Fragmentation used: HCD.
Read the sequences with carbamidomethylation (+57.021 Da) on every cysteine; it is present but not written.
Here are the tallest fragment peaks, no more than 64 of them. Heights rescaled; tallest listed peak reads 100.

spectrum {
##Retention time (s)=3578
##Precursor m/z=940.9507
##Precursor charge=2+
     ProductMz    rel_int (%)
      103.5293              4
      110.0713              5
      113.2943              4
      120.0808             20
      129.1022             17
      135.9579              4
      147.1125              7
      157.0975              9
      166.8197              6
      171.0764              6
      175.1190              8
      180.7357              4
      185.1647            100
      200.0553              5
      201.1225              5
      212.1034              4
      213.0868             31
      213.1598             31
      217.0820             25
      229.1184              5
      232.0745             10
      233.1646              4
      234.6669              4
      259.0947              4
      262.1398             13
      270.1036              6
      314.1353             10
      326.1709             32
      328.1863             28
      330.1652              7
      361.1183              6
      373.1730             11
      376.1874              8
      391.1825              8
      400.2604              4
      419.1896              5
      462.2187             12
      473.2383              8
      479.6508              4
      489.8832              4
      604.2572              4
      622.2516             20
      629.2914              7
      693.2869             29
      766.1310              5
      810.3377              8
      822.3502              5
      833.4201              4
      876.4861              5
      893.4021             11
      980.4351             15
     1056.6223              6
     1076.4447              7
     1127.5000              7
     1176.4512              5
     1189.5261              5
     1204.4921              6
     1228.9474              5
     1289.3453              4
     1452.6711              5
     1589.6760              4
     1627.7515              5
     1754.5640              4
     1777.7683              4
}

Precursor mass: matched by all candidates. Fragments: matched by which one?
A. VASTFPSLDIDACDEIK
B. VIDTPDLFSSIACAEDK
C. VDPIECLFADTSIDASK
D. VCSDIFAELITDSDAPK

Option B: VIDTPDLFSSIACAEDK.

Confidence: 0.99
Assigned peaks: 120.0808 -> F immonium | 129.1022 -> y1-H2O | 147.1125 -> y1 | 185.1647 -> a2 | 201.1225 -> int SI | 213.0868 -> int PD | 213.1598 -> b2 | 217.0820 -> int DT | 229.1184 -> int ID | 232.0745 -> int AC | 262.1398 -> y2 | 314.1353 -> int DTP | 326.1709 -> int PDL | 328.1863 -> b3 | 330.1652 -> int IDT | 361.1183 -> int CAE | 373.1730 -> y3-H2O | 376.1874 -> int DLF | 391.1825 -> y3 | 462.2187 -> y4 | 473.2383 -> int PDLF | 622.2516 -> y5 | 693.2869 -> y6 | 893.4021 -> y8 | 980.4351 -> y9 | 1127.5000 -> y10 | 1452.6711 -> y13